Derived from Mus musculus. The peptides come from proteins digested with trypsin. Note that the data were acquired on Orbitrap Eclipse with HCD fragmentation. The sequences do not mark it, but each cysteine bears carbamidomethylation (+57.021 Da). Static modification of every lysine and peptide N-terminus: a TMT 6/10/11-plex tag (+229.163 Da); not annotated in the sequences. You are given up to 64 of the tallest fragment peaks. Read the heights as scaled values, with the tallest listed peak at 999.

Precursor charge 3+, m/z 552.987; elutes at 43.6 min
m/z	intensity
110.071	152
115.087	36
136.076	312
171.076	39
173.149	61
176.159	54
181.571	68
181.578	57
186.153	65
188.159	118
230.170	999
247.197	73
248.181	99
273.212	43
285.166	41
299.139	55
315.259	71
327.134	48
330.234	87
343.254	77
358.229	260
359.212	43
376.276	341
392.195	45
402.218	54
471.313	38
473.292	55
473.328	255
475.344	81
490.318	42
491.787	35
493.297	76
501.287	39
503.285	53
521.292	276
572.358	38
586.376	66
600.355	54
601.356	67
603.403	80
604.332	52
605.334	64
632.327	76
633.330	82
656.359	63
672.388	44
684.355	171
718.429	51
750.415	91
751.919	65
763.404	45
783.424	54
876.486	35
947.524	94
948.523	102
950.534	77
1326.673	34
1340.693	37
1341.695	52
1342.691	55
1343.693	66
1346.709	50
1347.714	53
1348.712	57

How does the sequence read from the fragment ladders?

The 3+ precursor ion, m/z 552.987, has neutral mass 1655.939 Da.

Beginning at water plus a proton (19.018), read the y ions from the C-terminus:
y1 376.276: +357.258 = K(+229.16)
y2 475.344: +99.068 = V
y3 603.403: +128.059 = Q
y4 718.429: +115.026 = D
What is left from the last y ion to MH+: 938.52 = a stretch that the mass alone does not identify

The b ions, taken from the N-terminus, build up from a proton (1.007):
b1 358.229: +357.222 = Q with the terminal +229.16
b2 521.292: +163.063 = Y
b3 684.355: +163.063 = Y
b4 783.424: +99.069 = V

Between the cleavages of b 783.424 and y 718.429, by the precursor mass: 156.10 = R

The sequence assigned to this spectrum is QYYVRDQVK, and its computed mass is 1655.940 Da.

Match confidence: confident, 99%
Fragment ions: 230.170: whole tag | 376.276: y1+ | 136.076: imm. Y | 521.292: b2+ | 358.229: b1+ | 684.355: b3+ | 330.234: a1+ | 475.344: y2+ | 603.403: y3+ | 493.297: a2+ | 586.376: y3-NH3+ | 656.359: a3+ | 783.424: b4+ | 503.285: b2-H2O+ | 718.429: y4+